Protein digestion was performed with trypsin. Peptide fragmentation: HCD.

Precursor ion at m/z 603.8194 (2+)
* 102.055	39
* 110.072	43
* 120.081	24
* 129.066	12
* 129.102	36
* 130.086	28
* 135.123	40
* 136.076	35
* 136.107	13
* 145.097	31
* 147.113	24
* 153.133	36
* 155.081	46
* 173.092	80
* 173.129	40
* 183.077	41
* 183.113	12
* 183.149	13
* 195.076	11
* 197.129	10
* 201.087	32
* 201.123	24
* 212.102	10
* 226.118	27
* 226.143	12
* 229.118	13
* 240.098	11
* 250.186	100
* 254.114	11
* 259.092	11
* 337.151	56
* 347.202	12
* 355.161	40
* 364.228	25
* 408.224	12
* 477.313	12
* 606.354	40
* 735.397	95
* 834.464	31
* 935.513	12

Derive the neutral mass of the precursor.
The calculation (m/z − 1.00728) × 2 returns 1205.624 Da.

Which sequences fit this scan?
EAATVEELNPK[Label:13C(6)], 99%

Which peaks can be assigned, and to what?
102.055: a1 | 135.123: y1-18 | 136.107: y1-17 | 153.133: y1 | 173.092: a2 | 173.129: internal TV-28 | 183.077: b2-18 | 183.113: internal TV-18 | 201.087: b2 | 201.123: internal TV | 212.102: internal NP | 229.118: internal VE | 250.186: y2 | 254.114: b3-18 | 259.092: internal EE | 347.202: y3-17 | 355.161: b4-18 | 364.228: y3 | 477.313: y4 | 606.354: y5 | 735.397: y6 | 834.464: y7 | 935.513: y8

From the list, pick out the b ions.
b2.

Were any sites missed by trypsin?
The peptide contains none.

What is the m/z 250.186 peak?
The ion y2 accounts for m/z 250.186: the last 2 residues (PK), charge 1+.